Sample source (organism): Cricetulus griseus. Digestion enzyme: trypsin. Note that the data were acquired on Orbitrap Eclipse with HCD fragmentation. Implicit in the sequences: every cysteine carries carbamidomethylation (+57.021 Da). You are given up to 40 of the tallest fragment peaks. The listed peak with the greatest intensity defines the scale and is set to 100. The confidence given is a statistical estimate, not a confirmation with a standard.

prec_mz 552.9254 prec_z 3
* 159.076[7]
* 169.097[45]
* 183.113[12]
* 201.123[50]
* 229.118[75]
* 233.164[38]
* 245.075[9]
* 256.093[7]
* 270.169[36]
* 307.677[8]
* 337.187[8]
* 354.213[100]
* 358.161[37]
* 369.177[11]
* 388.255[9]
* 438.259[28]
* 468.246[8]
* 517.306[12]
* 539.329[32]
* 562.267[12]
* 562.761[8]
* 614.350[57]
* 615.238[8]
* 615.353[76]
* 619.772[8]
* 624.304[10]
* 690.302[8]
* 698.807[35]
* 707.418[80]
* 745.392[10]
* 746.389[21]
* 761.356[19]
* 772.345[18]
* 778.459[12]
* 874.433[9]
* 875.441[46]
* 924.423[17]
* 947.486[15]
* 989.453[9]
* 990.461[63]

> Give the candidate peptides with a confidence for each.
IFGTDAQYHAYNEK (99%)

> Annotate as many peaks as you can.
- a(2), 233.164
- y(9)^2, 562.267
- y(10)^2, 619.772
- y(5), 624.304
- y(12)-17^2, 690.302
- y(12)^2, 698.807
- y(6), 761.356
- y(13)^2, 772.345
- y(7), 924.423
Probably co-isolated: IDEMPEAAVK/2 at m/z 551.77, with b(2) 229.118, b(3) 358.161, y(4) 388.255, y(6) 614.350, y(7) 745.392, y(8) 874.433